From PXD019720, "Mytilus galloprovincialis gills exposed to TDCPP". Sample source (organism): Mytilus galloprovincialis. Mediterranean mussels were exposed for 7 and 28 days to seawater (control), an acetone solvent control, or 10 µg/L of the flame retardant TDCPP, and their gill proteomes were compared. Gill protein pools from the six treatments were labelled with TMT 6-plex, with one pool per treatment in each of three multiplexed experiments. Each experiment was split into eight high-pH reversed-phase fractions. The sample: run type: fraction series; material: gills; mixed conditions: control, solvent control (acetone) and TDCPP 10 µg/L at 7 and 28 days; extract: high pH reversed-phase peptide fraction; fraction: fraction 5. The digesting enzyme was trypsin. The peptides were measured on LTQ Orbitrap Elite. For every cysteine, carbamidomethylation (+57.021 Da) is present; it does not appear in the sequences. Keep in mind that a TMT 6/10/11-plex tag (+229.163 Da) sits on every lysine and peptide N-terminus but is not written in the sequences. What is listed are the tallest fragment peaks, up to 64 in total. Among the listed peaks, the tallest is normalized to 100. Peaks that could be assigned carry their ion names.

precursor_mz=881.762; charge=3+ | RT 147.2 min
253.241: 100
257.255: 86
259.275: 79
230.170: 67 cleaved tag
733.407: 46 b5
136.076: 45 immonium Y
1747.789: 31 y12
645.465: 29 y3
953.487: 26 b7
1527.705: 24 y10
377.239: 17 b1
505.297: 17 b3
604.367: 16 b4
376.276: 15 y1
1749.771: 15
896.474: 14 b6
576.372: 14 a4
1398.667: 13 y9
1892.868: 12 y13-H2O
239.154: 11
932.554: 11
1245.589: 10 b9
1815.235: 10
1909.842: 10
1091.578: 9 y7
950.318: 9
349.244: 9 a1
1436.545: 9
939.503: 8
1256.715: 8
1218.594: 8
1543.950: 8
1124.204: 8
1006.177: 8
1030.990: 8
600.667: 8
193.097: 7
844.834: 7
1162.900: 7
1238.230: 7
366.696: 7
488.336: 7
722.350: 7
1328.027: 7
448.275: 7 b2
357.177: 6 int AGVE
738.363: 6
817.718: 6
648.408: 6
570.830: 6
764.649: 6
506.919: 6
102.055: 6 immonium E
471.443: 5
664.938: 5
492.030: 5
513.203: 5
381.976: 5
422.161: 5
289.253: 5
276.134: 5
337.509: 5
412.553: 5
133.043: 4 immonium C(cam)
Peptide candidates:
1) FAGVEYGYECFCGNDLRK	confident, 99%
PTMs: only the fixed ones
Elemental formula: C112[13C]8H177N27[15N]2O34S2
Theoretical neutral mass: 2642.2663 Da
Matched intensity: 45%
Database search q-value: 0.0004
Residues whose order the peaks leave open: C10-F11, C12-D15, L16-R17